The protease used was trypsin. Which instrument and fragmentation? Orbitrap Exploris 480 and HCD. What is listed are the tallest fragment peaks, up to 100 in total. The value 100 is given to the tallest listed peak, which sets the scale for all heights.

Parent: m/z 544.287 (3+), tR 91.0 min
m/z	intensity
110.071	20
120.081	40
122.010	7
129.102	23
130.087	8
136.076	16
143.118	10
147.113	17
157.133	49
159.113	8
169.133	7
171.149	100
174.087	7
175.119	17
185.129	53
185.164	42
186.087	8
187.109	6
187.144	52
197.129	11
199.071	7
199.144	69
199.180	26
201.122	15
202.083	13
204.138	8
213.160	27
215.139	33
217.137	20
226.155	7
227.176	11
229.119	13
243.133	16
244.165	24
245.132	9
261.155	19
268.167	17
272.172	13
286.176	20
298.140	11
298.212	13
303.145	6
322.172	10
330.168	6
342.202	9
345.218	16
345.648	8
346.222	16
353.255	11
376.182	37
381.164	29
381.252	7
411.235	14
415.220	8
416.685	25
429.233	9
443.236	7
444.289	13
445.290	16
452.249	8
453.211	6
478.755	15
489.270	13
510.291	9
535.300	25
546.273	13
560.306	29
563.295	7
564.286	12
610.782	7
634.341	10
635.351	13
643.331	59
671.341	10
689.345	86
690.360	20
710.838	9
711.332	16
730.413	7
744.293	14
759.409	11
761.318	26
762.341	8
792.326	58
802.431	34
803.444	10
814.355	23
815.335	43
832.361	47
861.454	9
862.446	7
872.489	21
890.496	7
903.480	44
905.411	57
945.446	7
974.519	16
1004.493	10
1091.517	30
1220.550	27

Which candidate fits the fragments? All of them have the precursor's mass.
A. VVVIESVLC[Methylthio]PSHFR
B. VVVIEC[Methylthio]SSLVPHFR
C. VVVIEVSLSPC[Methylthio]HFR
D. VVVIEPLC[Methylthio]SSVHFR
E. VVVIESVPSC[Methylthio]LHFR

Answer A: VVVIESVLC[Methylthio]PSHFR. Matching the b and y ions to the spectrum gives 12 for A, 7 for B, 9 for C, 6 for D and 9 for E.

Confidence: very strong
Fragment matches:
110.071 → immonium H
120.081 → immonium F
171.149 → a2+
175.119 → y1+
199.144 → b2+
298.212 → b3+
322.172 → y5++
330.168 → internal IES
342.202 → internal VIE
429.233 → internal VIES
453.211 → y7++
546.273 → y4+
610.782 → y10++
643.331 → y5+
792.326 → y6+
905.411 → y7+
1091.517 → y9+
1220.550 → y10+